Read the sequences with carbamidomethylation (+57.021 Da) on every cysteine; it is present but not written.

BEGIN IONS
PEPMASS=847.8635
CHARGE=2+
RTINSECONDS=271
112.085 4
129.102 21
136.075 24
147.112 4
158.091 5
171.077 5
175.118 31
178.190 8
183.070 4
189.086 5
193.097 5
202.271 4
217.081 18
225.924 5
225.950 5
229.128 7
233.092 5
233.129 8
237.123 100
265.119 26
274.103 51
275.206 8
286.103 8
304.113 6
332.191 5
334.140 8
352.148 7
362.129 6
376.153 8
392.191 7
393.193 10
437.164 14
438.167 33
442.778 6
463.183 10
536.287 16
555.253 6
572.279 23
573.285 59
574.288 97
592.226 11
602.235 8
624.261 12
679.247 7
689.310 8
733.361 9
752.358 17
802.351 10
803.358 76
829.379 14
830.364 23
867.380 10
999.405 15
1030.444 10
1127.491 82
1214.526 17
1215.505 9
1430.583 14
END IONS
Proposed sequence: TYSESPYDTDCTKK
Est. probability: 99%
Competing matches: none
Modified residues: only the fixed ones
Chemical formula: C71H107N17O29S
Mass error: -1.0 ppm
Backbone bonds with an ion: 10 of 13
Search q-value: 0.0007
Observed mass: 1693.712 Da
Annotation: y1-H2O = 129.102 | imm(Y) = 136.075 | y1 = 147.112 | a2 = 237.123 | b2 = 265.119 | y2 = 275.206 | int SES-H2O = 286.103 | int SES = 304.113 | b3-H2O = 334.140 | b3 = 352.148 | b4-H2O = 463.183 | y4 = 536.287 | y9-H2O++ = 555.253 | int PYDTD = 592.226 | y6 = 752.358 | y7 = 867.380 | y8 = 1030.444 | y9 = 1127.491 | y10 = 1214.526 | y12 = 1430.583

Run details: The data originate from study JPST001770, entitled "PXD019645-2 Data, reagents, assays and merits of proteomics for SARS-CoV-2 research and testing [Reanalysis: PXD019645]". Protease for the digest: trypsin. The peptides were measured on Orbitrap Fusion Lumos.